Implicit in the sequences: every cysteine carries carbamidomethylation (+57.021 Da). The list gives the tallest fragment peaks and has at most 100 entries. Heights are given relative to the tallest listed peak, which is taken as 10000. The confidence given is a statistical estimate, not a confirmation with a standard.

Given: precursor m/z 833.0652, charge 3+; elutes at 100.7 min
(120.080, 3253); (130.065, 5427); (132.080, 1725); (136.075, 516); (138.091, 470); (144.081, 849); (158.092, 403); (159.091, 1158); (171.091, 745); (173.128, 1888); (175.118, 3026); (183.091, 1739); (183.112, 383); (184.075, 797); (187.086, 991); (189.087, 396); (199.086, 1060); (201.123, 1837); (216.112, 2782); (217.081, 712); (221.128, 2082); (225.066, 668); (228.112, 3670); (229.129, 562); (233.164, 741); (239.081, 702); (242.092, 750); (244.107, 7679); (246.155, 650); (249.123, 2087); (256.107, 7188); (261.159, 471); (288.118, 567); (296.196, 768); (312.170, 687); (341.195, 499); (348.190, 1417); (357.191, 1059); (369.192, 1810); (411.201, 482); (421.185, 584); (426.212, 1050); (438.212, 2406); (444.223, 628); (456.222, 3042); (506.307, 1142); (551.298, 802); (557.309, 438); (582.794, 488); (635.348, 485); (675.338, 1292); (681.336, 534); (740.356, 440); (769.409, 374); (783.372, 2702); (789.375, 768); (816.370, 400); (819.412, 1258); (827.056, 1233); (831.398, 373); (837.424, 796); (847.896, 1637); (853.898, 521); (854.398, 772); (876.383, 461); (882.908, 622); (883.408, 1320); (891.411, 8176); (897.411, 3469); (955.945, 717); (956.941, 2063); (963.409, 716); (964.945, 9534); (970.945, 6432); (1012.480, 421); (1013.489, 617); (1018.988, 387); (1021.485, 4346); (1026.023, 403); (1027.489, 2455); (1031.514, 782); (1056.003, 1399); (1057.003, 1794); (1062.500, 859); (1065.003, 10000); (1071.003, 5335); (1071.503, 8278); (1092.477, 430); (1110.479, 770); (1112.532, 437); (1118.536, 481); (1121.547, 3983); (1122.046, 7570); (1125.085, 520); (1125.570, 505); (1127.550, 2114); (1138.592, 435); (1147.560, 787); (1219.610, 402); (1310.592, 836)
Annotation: 120.08 -> immonium F, 158.09 -> y1-NH3, 159.09 -> immonium W, 175.12 -> y1, 216.11 -> a2, 229.13 -> y2-NH3, 244.11 -> b2, 246.16 -> y2, 348.19 -> internal SLF, 357.19 -> b3, 426.21 -> b4-H2O, 444.22 -> b4, 506.31 -> y4, 557.31 -> b5, 635.35 -> y5, 789.38 -> y13 2+, 827.06 -> parent-H2O 3+, 853.90 -> y14 2+, 854.40 -> y14 2+ isotope, 897.41 -> y15 2+, 970.95 -> y16 2+, 1027.49 -> y17 2+, 1062.50 -> y18-NH3 2+, 1071.00 -> y18 2+, 1071.50 -> y18 2+ isotope, 1118.54 -> y19-H2O 2+, 1127.55 -> y19 2+
Sequence: GWLSLFSES[Formyl]ENAGNRWEFLAR
Confidence in the match: 40%
Neutral mass: 2496.174 Da

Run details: Species sampled: Nitrososphaera viennensis EN76. The sample was digested using trypsin. The fragmentation method was HCD, and the measurements were made on Q Exactive HF.